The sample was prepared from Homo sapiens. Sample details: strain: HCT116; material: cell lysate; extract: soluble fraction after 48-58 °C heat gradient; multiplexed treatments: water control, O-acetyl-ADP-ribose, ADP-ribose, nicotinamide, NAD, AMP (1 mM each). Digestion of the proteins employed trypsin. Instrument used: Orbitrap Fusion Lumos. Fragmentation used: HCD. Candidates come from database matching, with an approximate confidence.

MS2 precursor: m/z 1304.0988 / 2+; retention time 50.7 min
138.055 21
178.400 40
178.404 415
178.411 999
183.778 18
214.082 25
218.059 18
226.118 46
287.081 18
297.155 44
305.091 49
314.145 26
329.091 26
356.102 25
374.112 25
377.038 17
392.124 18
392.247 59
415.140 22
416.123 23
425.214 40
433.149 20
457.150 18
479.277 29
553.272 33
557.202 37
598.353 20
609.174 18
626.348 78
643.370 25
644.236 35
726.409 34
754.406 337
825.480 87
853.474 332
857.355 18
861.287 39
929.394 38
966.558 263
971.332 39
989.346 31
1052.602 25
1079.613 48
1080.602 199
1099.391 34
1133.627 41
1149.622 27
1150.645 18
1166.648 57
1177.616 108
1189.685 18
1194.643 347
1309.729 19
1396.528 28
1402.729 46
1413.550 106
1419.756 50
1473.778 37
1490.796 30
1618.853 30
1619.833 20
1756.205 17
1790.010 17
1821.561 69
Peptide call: (tmtpro)-SSFQVLNNPQAQQGC(cam)SC(cam)GSSF 0.99
Modifications: a TMTpro tag on the N-terminus, carbamidomethylation on C15 and carbamidomethylation on C17
Formula: C102[13C]7H168N30[15N]2O38S2
Error: +0.6 ppm
Explained intensity: 58%
Bond coverage: 14 of 20
Species: Homo sapiens
Observed mass: 2606.183 Da
Fragment ions:
138.055 21 unassigned
178.400 40 unassigned
178.404 415 unassigned
178.411 999 unassigned
183.778 18 unassigned
214.082 25 unassigned
218.059 18 int(GC(cam))
226.118 46 int(PQ)
287.081 18 int(GC(cam)S-H2O)
297.155 44 int(PQA)
305.091 49 int(GC(cam)S)
314.145 26 int(QQG)
329.091 26 unassigned
356.102 25 unassigned
374.112 25 unassigned
377.038 17 unassigned
392.124 18 int(SC(cam)GS)
392.247 59 b1
415.140 22 unassigned
416.123 23 unassigned
425.214 40 int(PQAQ)
433.149 20 int(QGC(cam)S)
457.150 18 unassigned
479.277 29 b2
553.272 33 int(PQAQQ)
557.202 37 y5
598.353 20 a3
609.174 18 unassigned
626.348 78 b3
643.370 25 unassigned
644.236 35 y6
726.409 34 a4
754.406 337 b4
825.480 87 a5
853.474 332 b5
857.355 18 unassigned
861.287 39 y8
929.394 38 unassigned
966.558 263 b6
971.332 39 y9-H2O
989.346 31 y9
1052.602 25 a7
1079.613 48 unassigned
1080.602 199 b7
1099.391 34 y10-H2O
1133.627 41 unassigned
1149.622 27 unassigned
1150.645 18 unassigned
1166.648 57 a8
1177.616 108 b8-NH3
1189.685 18 unassigned
1194.643 347 b8
1309.729 19 unassigned
1396.528 28 y13-NH3
1402.729 46 b10-NH3
1413.550 106 y13
1419.756 50 b10
1473.778 37 b11-NH3
1490.796 30 b11
1618.853 30 b12
1619.833 20 unassigned
1756.205 17 unassigned
1790.010 17 unassigned
1821.561 69 unassigned